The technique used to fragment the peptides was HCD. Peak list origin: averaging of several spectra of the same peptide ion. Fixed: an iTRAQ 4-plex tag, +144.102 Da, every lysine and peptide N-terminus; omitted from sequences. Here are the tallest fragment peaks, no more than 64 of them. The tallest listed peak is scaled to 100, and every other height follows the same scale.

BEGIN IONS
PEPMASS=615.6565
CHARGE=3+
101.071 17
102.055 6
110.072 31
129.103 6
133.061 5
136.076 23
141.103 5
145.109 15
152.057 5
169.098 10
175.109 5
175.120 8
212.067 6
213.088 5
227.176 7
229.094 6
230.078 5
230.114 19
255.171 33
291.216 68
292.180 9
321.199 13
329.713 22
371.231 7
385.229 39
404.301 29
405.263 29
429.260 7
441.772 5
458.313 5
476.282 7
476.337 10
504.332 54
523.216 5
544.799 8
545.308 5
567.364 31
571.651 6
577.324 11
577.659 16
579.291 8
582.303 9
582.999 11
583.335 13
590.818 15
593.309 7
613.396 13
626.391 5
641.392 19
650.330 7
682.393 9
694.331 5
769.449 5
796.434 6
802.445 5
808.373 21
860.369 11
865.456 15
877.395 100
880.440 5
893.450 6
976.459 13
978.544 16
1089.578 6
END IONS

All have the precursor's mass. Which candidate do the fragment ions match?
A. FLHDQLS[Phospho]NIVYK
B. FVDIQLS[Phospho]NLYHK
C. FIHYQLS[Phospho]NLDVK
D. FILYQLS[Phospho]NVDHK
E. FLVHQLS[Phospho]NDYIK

Option: E; peptide: FLVHQLS[Phospho]NDYIK. Series b and y, matched ions: 3 for A, 2 for B, 3 for C, 4 for D and 13 for E.

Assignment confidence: high, 99%
Peak identities: 101.07 (Imm-Q), 110.07 (Imm-H), 136.08 (Imm-Y), 145.11 (tag ion), 230.08 (int(ND)), 291.22 (y1), 292.18 (b1), 321.20 (b4 2+), 385.23 (b5 2+), 404.30 (y2), 405.26 (b2), 441.77 (b6 2+), 476.28 (b7-H3PO4 2+), 476.34 (a3), 504.33 (b3), 567.36 (y3), 583.00 (prec-H3PO4 3+), 583.34 (prec-H3PO4 3+ M+1), 590.82 (b9-H3PO4 2+), 613.40 (a4), 641.39 (b4), 682.39 (y4), 769.45 (b5), 796.43 (y5), 865.46 (y6-H3PO4), 978.54 (y7-H3PO4)